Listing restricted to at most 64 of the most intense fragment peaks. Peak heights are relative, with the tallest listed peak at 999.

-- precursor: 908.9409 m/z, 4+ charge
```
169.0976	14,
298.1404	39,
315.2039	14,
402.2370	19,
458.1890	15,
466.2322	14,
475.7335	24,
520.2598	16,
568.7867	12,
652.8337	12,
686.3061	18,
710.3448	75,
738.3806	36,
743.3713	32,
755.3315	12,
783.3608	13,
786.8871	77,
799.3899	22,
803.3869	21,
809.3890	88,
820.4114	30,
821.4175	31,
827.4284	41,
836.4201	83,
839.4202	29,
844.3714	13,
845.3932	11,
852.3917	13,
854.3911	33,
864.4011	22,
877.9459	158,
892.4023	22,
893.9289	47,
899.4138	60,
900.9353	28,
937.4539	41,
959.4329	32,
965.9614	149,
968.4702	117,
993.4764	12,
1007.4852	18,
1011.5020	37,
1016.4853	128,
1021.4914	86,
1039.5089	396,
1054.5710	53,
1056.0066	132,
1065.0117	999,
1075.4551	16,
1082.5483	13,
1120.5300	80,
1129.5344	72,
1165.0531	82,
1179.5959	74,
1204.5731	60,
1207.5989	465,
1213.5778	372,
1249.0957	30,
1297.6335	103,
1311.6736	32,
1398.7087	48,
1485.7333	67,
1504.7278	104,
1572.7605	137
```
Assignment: KGPAPESATEAPAPAEPTGSDVSSSGAEARPQAESPAK, 99%
Calculated monoisotopic mass: 3631.7238 Da
Precursor error: +2.9 ppm
Cleavages seen: 22 of 37
Protein's organism: Toxoplasma gondii
Neutral mass: 3631.734 Da
Peak identities: 315.2039 (y_3 +PAK) | 402.2370 (y_4 +S) | 827.4284 (y_8) | 1054.5710 (y_10 +AR) | 1311.6736 (y_13 +GAE) | 1398.7087 (y_14 +S) | 1485.7333 (y_15 +S) | 743.3713 (y_15^2+) | 1572.7605 (y_16 +S) | 786.8871 (y_16^2+) | 836.4201 (y_17^2+ +V) | 893.9289 (y_18^2+ +D) | 937.4539 (y_19^2+ +S) | 965.9614 (y_20^2+ +G) | 1016.4853 (y_21^2+ +T) | 1065.0117 (y_22^2+ +P) | 710.3448 (y_22^3+) | 1129.5344 (y_23^2+ +E) | 1165.0531 (y_24^2+ +A) | 1213.5778 (y_25^2+ +P) | 809.3890 (y_25^3+) | 1249.0957 (y_26^2+ +A) | 1297.6335 (y_27^2+ +P) | 738.3806 (b_8) | 839.4202 (b_9 +T) | 968.4702 (b_10 +E) | 1039.5089 (b_11 +A) | 520.2598 (b_11^2+) | 568.7867 (b_12^2+ +P) | 1207.5989 (b_13 +A) | 652.8337 (b_14^2+ +P) | 1504.7278 (b_16 +AE) | 1007.4852 (y_21-H2O^2+) | 1056.0066 (y_22-H2O^2+) | 1120.5300 (y_23-H2O^2+) | 1204.5731 (y_25-H2O^2+) | 169.0976 (b_2-NH3) | 821.4175 (b_9-H2O) | 475.7335 (b_10-H2O^2+) | 1021.4914 (b_11-H2O) | 298.1404 (internal APE) | 458.1890 (internal PTGSD) | 466.2322 (internal PAPAE)

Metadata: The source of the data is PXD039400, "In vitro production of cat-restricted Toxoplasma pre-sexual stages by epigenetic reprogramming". Species in the dataset: Homo sapiens and Toxoplasma gondii RH. Conditions of this sample: strain: RH AP2XII-1 mAID / AP2XI-2 mAID; material: infected human foreskin fibroblast cells; genotype: AP2XII-1 and AP2XI-2 conditional double knockdown (auxin-inducible degron); treatment: indole-3-acetic acid (AP2 depletion); time: 48 h; medium: DMEM with 10% fetal bovine serum. The proteins were cleaved with trypsin. These spectra were measured on Q Exactive HF.